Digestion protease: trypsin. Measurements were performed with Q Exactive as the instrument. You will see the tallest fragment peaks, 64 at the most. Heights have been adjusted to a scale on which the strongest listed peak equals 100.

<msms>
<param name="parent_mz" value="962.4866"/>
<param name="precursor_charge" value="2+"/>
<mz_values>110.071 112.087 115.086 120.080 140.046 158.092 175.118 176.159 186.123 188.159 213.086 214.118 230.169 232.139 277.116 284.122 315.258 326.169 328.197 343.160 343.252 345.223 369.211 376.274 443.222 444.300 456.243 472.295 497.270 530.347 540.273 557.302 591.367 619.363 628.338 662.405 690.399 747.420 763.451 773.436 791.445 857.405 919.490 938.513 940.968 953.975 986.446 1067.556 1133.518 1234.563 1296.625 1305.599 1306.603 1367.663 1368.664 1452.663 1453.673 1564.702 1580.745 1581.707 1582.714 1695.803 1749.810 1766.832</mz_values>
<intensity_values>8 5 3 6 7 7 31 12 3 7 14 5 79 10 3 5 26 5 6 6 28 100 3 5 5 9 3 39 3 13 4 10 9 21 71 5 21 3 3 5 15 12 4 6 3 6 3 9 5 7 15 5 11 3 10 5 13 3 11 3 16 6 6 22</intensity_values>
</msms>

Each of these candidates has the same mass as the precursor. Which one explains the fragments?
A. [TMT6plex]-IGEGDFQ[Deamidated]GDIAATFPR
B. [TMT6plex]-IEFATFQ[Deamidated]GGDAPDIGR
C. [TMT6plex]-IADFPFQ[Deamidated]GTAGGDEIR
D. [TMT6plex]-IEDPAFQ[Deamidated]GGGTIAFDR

Which one? B, [TMT6plex]-IEFATFQ[Deamidated]GGDAPDIGR.

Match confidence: confident
Assigned peaks: 175.118 = y1, 232.139 = y2, 345.223 = y3, 557.302 = y5, 628.338 = y6, 857.405 = y9, 986.446 = y10, 1133.518 = y11, 1234.563 = y12, 1305.599 = y13, 1452.663 = y14, 1581.707 = y15, 343.252 = b1, 472.295 = b2, 619.363 = b3, 690.399 = b4, 791.445 = b5, 938.513 = b6, 1067.556 = b7, 1296.625 = b10, 1367.663 = b11, 158.092 = y1-NH3, 328.197 = y3-NH3, 443.222 = y4-NH3, 540.273 = y5-NH3, 773.436 = b5-H2O, 315.258 = a1, 444.300 = a2, 591.367 = a3, 662.405 = a4, 763.451 = a5, 953.975 = precursor-NH3 2+, 213.086 = internal-PD, 277.116 = internal-EF, 284.122 = internal-DAP, 326.169 = internal-PDI, 112.087 = immonium R-NH3, 120.080 = immonium F, 230.169 = tag ion